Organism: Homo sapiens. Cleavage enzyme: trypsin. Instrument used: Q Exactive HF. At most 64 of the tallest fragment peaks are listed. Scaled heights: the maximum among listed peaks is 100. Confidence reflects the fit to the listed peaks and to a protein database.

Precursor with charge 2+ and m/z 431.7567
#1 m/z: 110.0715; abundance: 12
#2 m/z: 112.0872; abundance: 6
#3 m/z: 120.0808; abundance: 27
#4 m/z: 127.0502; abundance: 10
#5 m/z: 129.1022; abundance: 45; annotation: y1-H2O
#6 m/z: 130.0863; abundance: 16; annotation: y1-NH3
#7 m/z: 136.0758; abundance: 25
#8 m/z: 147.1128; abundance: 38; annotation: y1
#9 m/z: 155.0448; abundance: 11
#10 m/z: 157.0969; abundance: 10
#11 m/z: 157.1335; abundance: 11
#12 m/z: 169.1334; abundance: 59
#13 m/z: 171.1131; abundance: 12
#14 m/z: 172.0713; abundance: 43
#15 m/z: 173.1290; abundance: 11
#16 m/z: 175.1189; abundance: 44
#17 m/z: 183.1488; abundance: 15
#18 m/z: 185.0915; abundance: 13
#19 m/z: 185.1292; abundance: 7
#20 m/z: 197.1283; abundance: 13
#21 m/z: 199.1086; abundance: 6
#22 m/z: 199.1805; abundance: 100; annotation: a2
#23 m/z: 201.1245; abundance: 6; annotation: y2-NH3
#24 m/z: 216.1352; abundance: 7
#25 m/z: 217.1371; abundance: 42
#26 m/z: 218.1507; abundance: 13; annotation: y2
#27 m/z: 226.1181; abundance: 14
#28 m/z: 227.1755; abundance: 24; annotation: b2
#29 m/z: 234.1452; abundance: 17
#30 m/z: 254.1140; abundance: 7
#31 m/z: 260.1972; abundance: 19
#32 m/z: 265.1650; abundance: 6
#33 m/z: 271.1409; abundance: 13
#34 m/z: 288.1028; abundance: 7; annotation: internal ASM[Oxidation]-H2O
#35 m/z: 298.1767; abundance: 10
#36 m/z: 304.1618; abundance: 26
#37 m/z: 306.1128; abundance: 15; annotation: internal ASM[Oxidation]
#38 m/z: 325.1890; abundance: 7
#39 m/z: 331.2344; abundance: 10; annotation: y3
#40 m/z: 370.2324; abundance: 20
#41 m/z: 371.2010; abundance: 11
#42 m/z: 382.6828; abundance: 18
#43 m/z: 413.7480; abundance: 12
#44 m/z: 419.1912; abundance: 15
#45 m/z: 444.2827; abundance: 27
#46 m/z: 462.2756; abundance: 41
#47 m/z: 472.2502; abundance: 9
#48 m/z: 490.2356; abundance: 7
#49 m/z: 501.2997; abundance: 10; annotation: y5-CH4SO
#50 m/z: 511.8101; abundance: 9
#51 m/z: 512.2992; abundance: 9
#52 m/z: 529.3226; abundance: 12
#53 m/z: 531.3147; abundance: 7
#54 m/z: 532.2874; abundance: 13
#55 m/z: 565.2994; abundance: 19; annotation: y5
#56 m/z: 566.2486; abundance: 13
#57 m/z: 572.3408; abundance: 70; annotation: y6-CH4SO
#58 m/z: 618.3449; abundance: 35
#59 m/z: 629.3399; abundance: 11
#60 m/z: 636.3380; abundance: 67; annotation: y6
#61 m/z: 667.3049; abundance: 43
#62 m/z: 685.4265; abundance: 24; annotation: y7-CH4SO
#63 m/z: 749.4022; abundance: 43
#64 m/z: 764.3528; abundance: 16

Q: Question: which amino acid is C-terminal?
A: The residue is lysine (K).

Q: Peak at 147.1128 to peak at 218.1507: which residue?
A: The residue matching the gap of 71.0379 is alanine (A), residue mass 71.0371.

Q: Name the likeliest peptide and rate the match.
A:
#1 LLASM[Oxidation]LAK: almost certain, 99%

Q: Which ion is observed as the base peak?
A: You are looking at a2 at m/z 199.1805, which corresponds to the first 2 residues (LL), charge 1+, minus CO.

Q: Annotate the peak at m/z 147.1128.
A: That peak, m/z 147.1128, is y1: the last residue (K), charge 1+.